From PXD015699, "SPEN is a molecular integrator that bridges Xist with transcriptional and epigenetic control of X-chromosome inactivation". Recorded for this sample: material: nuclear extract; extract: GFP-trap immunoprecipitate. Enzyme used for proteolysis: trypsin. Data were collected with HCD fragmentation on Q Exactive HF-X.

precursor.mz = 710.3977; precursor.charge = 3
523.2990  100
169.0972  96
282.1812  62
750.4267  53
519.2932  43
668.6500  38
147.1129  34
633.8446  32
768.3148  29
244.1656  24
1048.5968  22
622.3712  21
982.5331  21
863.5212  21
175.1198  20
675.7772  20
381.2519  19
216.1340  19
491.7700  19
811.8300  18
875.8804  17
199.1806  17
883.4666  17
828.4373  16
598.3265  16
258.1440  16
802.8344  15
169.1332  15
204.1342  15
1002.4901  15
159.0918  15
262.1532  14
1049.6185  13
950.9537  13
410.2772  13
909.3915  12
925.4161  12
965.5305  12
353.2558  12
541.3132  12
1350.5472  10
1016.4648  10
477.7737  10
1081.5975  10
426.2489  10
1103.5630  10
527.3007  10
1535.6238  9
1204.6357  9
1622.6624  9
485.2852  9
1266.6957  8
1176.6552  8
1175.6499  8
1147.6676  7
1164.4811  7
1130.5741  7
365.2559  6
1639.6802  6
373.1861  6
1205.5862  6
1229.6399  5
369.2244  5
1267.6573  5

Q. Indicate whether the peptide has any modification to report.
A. No, there is none to report.

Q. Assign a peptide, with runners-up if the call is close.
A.
* KLRPDGSEVVNAIQVPGPPR (prob. 99%)

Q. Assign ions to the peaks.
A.
* 175.1198 = y1
* 262.1532 = y5^2+
* 369.2244 = y3
* 426.2489 = y4
* 491.7700 = b9^2+
* 523.2990 = y5
* 541.3132 = b10^2+
* 598.3265 = b11^2+
* 622.3712 = y6
* 633.8446 = b12^2+
* 750.4267 = y7
* 863.5212 = y8
* 883.4666 = b8
* 982.5331 = b9
* 1048.5968 = y10
* 1081.5975 = b10
* 1147.6676 = y11
* 1266.6957 = b12

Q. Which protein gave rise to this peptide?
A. E3 ubiquitin-protein ligase MIB2 (Mib2, Q8R516), residues 891 to 910.

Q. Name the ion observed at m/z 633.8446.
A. The peak at m/z 633.8446 is b12^2+: the first 12 residues (KLRPDGSEVVNA), charge 2+.

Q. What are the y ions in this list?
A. y1, y3, y4, y5, y6, y7, y8, y10 and y11.

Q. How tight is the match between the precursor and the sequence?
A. The theoretical value, m/z 710.3990, yields a relative error of -1.9 ppm.